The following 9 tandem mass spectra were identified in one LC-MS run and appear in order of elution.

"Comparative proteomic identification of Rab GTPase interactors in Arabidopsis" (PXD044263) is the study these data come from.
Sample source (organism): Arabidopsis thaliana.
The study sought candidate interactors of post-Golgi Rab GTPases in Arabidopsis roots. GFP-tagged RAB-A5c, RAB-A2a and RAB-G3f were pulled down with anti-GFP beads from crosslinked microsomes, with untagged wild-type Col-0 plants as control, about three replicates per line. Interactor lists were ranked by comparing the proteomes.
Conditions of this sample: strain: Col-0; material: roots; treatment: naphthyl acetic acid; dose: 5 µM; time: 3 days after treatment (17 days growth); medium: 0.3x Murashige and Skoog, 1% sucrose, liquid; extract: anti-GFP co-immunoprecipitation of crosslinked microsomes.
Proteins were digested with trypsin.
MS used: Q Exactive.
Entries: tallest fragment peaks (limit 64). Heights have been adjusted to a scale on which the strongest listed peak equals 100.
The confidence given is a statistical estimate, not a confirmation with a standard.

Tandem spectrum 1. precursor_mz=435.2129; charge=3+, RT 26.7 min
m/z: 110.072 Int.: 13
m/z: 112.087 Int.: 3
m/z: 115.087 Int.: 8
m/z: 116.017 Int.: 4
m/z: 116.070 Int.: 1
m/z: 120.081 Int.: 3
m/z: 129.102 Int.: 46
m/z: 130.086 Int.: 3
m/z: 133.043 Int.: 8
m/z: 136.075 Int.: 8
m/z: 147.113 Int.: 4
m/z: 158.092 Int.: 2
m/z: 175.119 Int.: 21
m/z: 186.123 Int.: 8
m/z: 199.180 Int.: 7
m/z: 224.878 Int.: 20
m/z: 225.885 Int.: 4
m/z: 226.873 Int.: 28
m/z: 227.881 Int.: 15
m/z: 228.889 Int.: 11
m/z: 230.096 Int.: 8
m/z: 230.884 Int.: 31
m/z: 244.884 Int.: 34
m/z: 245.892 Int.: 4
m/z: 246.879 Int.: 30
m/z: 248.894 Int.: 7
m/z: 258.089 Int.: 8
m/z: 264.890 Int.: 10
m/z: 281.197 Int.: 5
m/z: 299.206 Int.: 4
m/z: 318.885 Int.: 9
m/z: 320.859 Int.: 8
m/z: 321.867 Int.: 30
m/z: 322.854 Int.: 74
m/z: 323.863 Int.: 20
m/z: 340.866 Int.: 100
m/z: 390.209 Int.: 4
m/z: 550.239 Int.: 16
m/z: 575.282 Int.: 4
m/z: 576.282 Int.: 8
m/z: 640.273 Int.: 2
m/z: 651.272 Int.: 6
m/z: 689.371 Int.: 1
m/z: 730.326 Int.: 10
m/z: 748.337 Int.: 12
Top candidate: GKLPC(+57.02)PTC(+57.02)QSR - 0.90
Calculated mass: 1302.6173 Da
Intensity explained: 14%
Residues the ladder does not order: G1-K2, P4-C5, P6-T7, Q9-S10
Annotated peaks: 175.119 = y1, 390.209 = y3, 550.239 = y4, 748.337 = y6, 186.123 = b2, 299.206 = b3, 158.092 = y1-17, 730.326 = y6-18, 281.197 = b3-18, 112.087 = immonium R-17, 133.043 = immonium C(cam)

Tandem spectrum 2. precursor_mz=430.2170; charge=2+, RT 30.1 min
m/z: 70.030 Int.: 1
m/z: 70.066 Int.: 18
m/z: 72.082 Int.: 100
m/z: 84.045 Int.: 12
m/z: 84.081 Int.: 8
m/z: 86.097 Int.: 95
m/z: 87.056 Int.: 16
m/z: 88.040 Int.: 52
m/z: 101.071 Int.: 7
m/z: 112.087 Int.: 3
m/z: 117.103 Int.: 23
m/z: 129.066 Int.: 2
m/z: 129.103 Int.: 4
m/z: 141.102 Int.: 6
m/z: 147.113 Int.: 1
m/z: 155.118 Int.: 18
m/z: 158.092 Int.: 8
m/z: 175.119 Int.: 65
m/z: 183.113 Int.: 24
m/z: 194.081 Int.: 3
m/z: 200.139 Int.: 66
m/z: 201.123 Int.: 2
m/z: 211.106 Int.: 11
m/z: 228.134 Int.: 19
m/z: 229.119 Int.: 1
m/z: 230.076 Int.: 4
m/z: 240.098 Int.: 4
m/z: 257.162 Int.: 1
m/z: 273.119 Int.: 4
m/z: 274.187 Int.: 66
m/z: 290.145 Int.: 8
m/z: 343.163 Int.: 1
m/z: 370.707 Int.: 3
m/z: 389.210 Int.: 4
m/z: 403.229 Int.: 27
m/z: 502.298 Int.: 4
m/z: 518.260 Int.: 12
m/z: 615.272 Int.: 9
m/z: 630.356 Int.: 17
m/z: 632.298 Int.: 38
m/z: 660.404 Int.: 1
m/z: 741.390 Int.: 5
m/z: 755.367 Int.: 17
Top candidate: NLNDLDR - 0.99
Calculated mass: 858.4195 Da
Intensity explained: 56%
Residues the ladder does not order: N1-L2
Annotated peaks: 175.119 = y1, 290.145 = y2, 403.229 = y3, 518.260 = y4, 632.298 = y5, 228.134 = b2, 158.092 = y1-17, 273.119 = y2-17, 615.272 = y5-17, 211.106 = b2-17, 87.056 = a1, 200.139 = a2, 201.123 = int(DL-28), 229.119 = int(DL), 230.076 = int(ND), 343.163 = int(LND), 86.097 = immonium L/I, 88.040 = immonium D, 112.087 = immonium R-17

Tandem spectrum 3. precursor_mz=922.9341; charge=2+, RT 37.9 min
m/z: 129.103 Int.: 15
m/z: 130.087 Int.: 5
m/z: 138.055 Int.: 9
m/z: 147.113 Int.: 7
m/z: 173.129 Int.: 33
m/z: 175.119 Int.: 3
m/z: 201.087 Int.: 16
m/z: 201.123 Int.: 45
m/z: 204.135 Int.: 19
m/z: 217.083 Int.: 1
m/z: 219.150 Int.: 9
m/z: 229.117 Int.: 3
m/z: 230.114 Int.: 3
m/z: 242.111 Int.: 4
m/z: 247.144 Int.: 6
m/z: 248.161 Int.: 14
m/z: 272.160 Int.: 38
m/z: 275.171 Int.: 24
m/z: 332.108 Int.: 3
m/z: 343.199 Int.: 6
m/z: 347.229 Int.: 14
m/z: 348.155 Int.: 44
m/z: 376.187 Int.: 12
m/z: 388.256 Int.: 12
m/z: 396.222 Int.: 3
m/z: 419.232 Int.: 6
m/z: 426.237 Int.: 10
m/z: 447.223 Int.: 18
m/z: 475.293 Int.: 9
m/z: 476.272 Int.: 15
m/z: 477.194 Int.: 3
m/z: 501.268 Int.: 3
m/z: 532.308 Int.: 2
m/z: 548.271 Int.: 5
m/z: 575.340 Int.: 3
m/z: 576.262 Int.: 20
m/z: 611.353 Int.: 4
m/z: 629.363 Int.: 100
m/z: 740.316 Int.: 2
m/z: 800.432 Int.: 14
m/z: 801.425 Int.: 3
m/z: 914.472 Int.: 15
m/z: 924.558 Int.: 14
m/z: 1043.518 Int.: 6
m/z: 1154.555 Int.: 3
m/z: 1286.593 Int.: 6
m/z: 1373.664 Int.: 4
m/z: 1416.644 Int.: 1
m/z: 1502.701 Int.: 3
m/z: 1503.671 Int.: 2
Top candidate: SLAASEDQENGNPGSLAGK - 0.99
Calculated mass: 1843.8548 Da
Intensity explained: 62%
Residues the ladder does not order: S1-L2, S5-E6, D7-Q8, G11-N12
Annotated peaks: 147.113 = y1, 204.135 = y2, 275.171 = y3, 388.256 = y4, 475.293 = y5, 532.308 = y6, 629.363 = y7, 800.432 = y9, 914.472 = y10, 1043.518 = y11, 1286.593 = y13, 1502.701 = y15, 201.123 = b2, 272.160 = b3, 343.199 = b4, 129.103 = y1-18, 130.087 = y1-17, 611.353 = y7-18, 1154.555 = y12-17, 173.129 = a2, 217.083 = int(SE), 230.114 = int(AAS), 332.108 = int(SED), 426.237 = int(PGSLA)

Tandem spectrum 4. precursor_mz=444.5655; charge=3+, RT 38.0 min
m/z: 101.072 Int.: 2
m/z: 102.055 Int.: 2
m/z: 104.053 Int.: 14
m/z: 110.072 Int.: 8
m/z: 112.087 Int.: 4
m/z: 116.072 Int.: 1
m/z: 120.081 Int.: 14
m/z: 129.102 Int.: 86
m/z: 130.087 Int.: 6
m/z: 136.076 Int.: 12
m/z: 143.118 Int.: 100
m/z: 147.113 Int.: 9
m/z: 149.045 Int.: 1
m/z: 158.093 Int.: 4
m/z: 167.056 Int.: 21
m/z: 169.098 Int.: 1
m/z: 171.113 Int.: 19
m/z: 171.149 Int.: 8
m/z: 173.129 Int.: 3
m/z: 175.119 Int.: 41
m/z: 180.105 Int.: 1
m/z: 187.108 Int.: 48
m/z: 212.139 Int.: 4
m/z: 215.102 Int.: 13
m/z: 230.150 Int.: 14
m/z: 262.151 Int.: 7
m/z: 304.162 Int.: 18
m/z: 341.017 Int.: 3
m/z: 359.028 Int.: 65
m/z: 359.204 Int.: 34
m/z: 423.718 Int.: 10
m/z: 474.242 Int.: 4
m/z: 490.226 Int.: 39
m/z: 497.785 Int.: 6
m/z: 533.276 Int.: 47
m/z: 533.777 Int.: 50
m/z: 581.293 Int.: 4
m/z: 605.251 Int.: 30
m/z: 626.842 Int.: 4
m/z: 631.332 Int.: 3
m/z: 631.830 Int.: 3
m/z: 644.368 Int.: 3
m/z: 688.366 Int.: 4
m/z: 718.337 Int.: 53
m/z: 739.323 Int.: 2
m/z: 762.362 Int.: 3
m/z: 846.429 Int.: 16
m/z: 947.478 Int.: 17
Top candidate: AVDVTKLDGEER - 0.99
Calculated mass: 1330.6729 Da
Intensity explained: 51%
Residues the ladder does not order: A1-V2, D3-V4, G9-E10
Annotated peaks: 175.119 = y1, 304.162 = y2, 490.226 = y4, 605.251 = y5, 718.337 = y6, 846.429 = y7, 423.718 = y7^2, 947.478 = y8, 474.242 = y8^2, 581.293 = y10^2, 171.113 = b2, 158.093 = y1-17, 143.118 = a2, 187.108 = int(VD-28), 212.139 = int(TK-18), 215.102 = int(VD), 230.150 = int(TK), 102.055 = immonium E, 112.087 = immonium R-17

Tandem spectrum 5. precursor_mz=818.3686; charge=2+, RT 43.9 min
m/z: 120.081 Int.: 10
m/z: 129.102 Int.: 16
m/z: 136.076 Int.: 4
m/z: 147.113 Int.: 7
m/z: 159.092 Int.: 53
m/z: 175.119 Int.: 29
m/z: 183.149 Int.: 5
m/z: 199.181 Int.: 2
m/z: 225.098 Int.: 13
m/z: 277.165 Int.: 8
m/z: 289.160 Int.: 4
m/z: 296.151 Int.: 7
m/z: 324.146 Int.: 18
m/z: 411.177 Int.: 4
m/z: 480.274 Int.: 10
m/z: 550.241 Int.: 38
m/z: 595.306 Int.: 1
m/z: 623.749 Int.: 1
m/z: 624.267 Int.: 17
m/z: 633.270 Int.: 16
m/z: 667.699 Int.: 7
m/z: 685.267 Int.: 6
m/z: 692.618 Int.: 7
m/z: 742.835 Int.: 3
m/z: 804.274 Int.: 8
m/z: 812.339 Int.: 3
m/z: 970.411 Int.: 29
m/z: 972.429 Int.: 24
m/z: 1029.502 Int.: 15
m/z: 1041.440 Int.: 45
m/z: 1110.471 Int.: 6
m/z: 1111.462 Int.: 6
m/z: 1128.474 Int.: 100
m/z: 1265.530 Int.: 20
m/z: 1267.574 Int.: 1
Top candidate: LAWHSAGTFDC(+57.02)QSR - 0.99
Calculated mass: 1634.7260 Da
Intensity explained: 76%
Protein: L-ascorbate peroxidase 1, cytosolic (APX1, Q05431)
Residues the ladder does not order: L1-W3, G7-T8, F9-D10, C11-S13
Annotated peaks: 175.119 = y1, 550.241 = y4, 812.339 = y6, 970.411 = y8, 1041.440 = y9, 1128.474 = y10, 1265.530 = y11, 633.270 = y11^2, 595.306 = b5, 1110.471 = y10-18, 1111.462 = y10-17, 624.267 = y11-18^2, 225.098 = int(HS), 296.151 = int(WH-28), 324.146 = int(WH), 411.177 = int(WHS), 120.081 = immonium F, 159.092 = immonium W

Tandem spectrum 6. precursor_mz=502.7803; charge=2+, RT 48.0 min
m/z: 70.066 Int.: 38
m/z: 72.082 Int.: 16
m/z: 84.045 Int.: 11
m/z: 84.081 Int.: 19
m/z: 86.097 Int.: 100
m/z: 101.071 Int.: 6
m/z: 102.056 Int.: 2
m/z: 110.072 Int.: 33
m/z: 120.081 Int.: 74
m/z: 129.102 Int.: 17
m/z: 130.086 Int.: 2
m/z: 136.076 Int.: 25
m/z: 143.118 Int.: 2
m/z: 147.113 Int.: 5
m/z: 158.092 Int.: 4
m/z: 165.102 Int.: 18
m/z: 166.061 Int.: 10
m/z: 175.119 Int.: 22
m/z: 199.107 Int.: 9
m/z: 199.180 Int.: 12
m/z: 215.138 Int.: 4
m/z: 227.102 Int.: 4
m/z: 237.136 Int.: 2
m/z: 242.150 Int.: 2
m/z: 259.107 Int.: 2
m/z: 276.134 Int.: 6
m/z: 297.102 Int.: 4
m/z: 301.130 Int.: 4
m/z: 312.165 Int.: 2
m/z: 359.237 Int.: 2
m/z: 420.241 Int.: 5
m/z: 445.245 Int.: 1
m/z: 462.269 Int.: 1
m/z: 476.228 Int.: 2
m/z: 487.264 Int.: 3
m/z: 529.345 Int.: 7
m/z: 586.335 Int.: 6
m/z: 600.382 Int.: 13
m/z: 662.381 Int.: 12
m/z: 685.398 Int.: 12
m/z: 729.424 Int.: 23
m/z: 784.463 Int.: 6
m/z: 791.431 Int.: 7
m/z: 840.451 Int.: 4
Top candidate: FQEAGLALR - 0.99
Calculated mass: 1003.5451 Da
Intensity explained: 51%
Residues the ladder does not order: F1-Q2, G5-L6, A7-L8
Annotated peaks: 175.119 = y1, 359.237 = y3, 529.345 = y5, 600.382 = y6, 729.424 = y7, 276.134 = b2, 158.092 = y1-17, 840.451 = y8-17, 420.241 = y8-18^2, 259.107 = b2-17, 242.150 = int(AGL), 84.045 = immonium E-18, 86.097 = immonium L/I, 101.071 = immonium Q, 102.056 = immonium E, 120.081 = immonium F
Likely also present: ILQAGVHVVVGTPGR/3 at m/z 501.63, with 487.264 = y5, 586.335 = y6, 685.398 = y7, 784.463 = y8

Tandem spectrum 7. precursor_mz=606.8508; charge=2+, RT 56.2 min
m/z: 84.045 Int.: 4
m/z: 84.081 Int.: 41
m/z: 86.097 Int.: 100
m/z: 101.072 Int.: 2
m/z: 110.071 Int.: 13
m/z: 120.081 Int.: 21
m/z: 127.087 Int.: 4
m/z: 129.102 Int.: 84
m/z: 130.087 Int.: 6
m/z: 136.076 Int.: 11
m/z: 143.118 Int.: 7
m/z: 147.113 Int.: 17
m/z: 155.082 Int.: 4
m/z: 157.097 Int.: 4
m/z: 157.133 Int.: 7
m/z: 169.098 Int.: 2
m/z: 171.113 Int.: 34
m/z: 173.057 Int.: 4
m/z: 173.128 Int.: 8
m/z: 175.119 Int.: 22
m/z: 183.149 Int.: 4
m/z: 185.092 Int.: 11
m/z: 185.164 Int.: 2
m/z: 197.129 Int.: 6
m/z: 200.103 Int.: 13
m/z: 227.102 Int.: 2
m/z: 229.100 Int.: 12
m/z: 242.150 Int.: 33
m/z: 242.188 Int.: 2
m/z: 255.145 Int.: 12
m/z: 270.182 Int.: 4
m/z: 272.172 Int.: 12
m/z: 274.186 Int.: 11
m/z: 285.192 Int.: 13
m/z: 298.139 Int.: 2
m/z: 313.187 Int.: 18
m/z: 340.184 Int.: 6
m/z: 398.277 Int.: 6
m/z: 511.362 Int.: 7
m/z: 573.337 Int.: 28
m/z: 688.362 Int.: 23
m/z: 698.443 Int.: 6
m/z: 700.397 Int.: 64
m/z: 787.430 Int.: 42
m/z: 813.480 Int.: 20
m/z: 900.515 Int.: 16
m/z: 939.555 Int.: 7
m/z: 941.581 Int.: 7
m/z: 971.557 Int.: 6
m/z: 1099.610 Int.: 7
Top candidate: LGAAIVDTSLPR - 0.99
Calculated mass: 1211.6874 Da
Intensity explained: 48%
Residues the ladder does not order: T8-L10
Annotated peaks: 175.119 = y1, 272.172 = y2, 573.337 = y5, 688.362 = y6, 787.430 = y7, 900.515 = y8, 971.557 = y9, 1099.610 = y11, 171.113 = b2, 242.150 = b3, 313.187 = b4, 255.145 = y2-17, 143.118 = a2, 285.192 = a4, 200.103 = int(GAA), 86.097 = immonium L/I
Likely also present: VGIKLPTVEVR/2 at m/z 605.88, with 157.097 = b2, 270.182 = b3, 274.186 = y2, 398.277 = b4, 511.362 = b5, 700.397 = y6, 813.480 = y7, 941.581 = y8

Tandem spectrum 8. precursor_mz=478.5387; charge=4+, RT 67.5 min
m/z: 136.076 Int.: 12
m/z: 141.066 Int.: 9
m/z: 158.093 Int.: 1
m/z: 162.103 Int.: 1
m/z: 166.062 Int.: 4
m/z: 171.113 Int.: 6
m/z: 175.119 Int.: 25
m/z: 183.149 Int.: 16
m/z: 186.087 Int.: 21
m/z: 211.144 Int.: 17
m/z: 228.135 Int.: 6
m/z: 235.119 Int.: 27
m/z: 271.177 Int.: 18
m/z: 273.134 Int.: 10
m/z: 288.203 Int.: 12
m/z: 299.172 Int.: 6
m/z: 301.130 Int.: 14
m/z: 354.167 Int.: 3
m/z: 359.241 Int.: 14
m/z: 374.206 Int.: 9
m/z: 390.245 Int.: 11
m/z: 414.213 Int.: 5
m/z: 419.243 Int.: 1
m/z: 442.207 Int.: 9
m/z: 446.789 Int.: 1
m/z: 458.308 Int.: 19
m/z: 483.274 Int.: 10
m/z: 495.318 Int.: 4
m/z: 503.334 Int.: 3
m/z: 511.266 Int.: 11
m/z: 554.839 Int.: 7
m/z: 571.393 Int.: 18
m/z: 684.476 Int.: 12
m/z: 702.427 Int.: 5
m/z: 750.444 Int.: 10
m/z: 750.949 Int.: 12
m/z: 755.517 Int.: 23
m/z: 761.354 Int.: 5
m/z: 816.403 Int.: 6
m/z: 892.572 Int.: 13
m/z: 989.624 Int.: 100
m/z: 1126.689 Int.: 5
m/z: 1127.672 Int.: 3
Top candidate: LGGALPLYHPHALLVAIR - 0.99
Calculated mass: 1910.1254 Da
Intensity explained: 86%
Residues the ladder does not order: L1-G2, P6-Y8
Annotated peaks: 175.119 = y1, 288.203 = y2, 359.241 = y3, 458.308 = y4, 571.393 = y5, 684.476 = y6, 755.517 = y7, 892.572 = y8, 446.789 = y8^2, 989.624 = y9, 495.318 = y9^2, 1126.689 = y10, 750.444 = y13^2, 171.113 = b2, 228.135 = b3, 299.172 = b4, 158.093 = y1-17, 271.177 = y2-17, 183.149 = int(LP-28), 186.087 = int(GGA), 211.144 = int(LP), 235.119 = int(HP), 273.134 = int(YH-28), 301.130 = int(YH), 374.206 = int(PLY), 414.213 = int(LYH), 419.243 = int(PHAL), 511.266 = int(PLYH), 136.076 = immonium Y, 750.949 = y13^2 isotope

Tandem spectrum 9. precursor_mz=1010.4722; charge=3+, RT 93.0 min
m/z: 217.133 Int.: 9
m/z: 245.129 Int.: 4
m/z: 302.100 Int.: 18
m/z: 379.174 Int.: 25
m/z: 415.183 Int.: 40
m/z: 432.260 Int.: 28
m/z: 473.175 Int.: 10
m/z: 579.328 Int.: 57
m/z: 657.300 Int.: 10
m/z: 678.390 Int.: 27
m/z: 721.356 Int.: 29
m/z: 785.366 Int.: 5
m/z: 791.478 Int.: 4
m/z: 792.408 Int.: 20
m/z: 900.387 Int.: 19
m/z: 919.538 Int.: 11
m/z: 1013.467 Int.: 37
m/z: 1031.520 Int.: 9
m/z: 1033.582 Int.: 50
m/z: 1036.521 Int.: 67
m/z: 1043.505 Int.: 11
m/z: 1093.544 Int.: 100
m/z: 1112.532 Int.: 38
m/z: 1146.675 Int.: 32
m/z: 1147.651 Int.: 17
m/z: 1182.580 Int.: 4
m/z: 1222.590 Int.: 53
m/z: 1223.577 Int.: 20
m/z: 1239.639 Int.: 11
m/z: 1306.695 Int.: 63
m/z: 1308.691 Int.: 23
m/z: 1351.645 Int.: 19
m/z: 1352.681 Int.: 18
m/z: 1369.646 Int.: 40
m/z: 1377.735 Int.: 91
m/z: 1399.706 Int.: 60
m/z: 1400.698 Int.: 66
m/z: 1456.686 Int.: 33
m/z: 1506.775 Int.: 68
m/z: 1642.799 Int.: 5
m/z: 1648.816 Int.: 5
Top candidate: FSGDHLQDLVSSTWSFEGPFATATSWR - 0.90
Calculated mass: 3028.3992 Da
Intensity explained: 37%
Residues the ladder does not order: F1-L6, S11-W14, P19-F20, T22-R27
Annotated peaks: 721.356 = y6, 792.408 = y7, 1036.521 = y9, 1093.544 = y10, 1222.590 = y11, 1369.646 = y12, 1456.686 = y13, 657.300 = b6, 785.366 = b7, 900.387 = b8, 1013.467 = b9, 1112.532 = b10, 1351.645 = y12-18